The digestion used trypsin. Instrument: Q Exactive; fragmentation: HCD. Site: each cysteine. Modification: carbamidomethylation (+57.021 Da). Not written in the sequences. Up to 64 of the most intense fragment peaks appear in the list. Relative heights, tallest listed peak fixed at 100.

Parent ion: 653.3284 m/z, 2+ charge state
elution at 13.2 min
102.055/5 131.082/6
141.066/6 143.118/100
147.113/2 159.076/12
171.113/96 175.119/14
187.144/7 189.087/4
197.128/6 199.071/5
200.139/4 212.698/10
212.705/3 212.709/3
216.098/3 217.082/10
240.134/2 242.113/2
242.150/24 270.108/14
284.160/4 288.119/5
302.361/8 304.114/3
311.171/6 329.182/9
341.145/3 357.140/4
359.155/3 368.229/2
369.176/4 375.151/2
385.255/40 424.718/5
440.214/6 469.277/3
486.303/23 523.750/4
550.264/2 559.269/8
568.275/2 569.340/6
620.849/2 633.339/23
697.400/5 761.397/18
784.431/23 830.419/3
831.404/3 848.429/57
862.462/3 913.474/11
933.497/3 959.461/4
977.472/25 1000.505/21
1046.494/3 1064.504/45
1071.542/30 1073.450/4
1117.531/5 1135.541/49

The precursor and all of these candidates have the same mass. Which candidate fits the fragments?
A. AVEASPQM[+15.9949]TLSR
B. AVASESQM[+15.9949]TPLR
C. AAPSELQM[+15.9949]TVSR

AVASESQM[+15.9949]TPLR, choice B.

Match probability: 99%
Annotated peaks: 175.119 y1 +R, 385.255 y3 +PL, 486.303 y4 +T, 633.339 y5 +M[+15.9949], 761.397 y6 +Q, 848.429 y7 +S, 424.718 y7^2+, 977.472 y8 +E, 1064.504 y9 +S, 1135.541 y10 +A, 568.275 y10^2+, 171.113 b2 +AV, 242.150 b3 +A, 329.182 b4 +S, 368.229 y3-NH3, 469.277 y4-NH3, 569.340 y5-CH4SO, 697.400 y6-CH4SO, 784.431 y7-CH4SO, 830.419 y7-H2O, 831.404 y7-NH3, 913.474 y8-CH4SO, 959.461 y8-H2O, 1000.505 y9-CH4SO, 1046.494 y9-H2O, 523.750 y9-H2O^2+, 1071.542 y10-CH4SO, 1117.531 y10-H2O, 559.269 y10-H2O^2+, 311.171 b4-H2O, 440.214 b5-H2O, 143.118 a2, 131.082 internal AS-CO, 141.066 internal AS-H2O, 159.076 internal AS, 189.087 internal SE-CO, 199.071 internal SE-H2O, 216.098 internal SQ, 217.082 internal SE, 270.108 internal ASE-H2O, 288.119 internal ASE, 304.114 internal SES, 375.151 internal ASES, 102.055 E immonium